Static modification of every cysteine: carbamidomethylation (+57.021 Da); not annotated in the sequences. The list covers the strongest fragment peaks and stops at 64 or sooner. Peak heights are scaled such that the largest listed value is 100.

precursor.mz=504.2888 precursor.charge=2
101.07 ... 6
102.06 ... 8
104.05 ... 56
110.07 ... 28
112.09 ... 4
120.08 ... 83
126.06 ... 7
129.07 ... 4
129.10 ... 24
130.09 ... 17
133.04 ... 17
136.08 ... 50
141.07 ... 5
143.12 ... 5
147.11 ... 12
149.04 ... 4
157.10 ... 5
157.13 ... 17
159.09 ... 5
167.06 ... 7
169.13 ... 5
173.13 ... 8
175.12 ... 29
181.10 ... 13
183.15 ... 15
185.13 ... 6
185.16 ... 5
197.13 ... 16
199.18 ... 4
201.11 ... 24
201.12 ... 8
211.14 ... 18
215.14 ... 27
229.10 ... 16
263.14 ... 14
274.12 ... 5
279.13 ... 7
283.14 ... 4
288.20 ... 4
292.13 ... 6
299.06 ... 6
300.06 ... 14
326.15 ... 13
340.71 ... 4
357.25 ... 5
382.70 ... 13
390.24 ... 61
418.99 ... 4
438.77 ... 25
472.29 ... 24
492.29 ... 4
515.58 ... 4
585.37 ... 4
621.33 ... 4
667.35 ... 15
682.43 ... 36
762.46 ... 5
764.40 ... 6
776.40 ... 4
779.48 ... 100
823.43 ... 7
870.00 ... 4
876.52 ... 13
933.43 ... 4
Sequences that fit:
  MPPPLPTRV (confidence 0.99)
Modifications: none
Formula: C46H78N12O11S
Theoretical neutral mass: 1006.5634 Da
Mass error: -0.3 ppm
Intensity explained: 38%
Bond coverage: 5 of 8
Taxon: Homo sapiens
Measured neutral mass: 1006.563 Da
Termini: one end was not made by the enzyme
Ion assignments: 472.29 = y4, 585.37 = y5, 682.43 = y6, 779.48 = y7, 390.24 = y7++, 876.52 = y8, 438.77 = y8++, 229.10 = b2, 326.15 = b3, 201.11 = a2, 104.05 = imm. M, 112.09 = imm. R-NH3

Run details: Sample organism: Homo sapiens. Proteolytic enzyme: trypsin. Instrument = Q Exactive Plus; fragmentation = HCD.